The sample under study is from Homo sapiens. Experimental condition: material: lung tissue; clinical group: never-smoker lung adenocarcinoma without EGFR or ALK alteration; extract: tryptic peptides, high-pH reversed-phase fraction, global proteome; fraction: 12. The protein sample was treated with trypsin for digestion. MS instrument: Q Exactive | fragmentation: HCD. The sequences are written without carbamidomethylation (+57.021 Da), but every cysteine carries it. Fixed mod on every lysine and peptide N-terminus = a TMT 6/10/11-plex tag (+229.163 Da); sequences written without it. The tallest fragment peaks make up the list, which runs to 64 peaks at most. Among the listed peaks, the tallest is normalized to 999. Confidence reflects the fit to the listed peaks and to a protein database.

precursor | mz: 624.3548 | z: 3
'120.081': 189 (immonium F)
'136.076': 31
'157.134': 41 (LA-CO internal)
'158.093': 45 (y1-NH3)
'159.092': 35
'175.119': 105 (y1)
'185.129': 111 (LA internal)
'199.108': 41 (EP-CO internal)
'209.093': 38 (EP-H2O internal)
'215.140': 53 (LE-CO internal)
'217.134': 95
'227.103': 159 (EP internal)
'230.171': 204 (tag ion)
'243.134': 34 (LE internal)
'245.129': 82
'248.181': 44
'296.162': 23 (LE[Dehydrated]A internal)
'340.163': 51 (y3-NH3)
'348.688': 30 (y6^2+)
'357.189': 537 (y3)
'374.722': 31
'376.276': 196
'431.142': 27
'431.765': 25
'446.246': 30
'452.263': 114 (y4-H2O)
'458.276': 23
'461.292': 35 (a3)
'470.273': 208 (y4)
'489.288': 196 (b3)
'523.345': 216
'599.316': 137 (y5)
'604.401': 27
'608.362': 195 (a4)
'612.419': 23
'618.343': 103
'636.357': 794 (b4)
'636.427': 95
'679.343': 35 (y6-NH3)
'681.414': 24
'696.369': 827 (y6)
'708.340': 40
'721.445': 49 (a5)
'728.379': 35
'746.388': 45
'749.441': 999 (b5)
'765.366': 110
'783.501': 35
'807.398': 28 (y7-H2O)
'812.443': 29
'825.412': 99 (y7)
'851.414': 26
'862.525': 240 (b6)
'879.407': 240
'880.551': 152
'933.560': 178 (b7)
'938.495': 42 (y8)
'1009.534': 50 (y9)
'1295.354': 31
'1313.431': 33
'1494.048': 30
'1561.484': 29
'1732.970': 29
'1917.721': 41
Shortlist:
1. ATSFLLALEPELE[Dehydrated]AR (confidence 90%)
PTMs: dehydration on E13 | Elemental formula: C83[13C]4H140N19[15N]O25 | Monoisotopic mass: 1870.0403 Da | Precursor error: +1.2 ppm | Matched intensity: 75% | Backbone bonds with an ion: 11 of 14 | Residues whose order the peaks leave open: A1-S3, E13-A14